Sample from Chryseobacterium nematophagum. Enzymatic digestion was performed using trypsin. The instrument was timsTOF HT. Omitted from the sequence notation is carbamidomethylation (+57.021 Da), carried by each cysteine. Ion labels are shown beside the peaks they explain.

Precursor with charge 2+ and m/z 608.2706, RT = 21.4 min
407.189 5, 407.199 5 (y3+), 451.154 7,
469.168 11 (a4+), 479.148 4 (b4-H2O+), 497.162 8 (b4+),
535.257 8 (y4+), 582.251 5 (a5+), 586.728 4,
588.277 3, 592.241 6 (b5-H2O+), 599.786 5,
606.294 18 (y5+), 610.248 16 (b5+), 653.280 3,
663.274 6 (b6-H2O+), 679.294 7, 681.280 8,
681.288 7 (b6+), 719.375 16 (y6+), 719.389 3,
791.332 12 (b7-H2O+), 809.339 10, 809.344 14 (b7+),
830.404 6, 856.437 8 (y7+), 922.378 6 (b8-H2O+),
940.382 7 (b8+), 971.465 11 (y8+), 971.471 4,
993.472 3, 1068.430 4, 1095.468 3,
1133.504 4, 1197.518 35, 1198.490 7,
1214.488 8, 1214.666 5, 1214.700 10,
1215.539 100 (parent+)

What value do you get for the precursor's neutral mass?
Neutral mass = 2 × (m/z − 1.00728) = 1214.527 Da.

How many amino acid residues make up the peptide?
10 residues long.

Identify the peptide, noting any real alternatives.
EDDHLAQMQ[Deamidated]K (very strong, 99%)

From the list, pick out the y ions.
y3, y4, y5, y6, y7 and y8.

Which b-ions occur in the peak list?
b4, b5, b6, b7 and b8.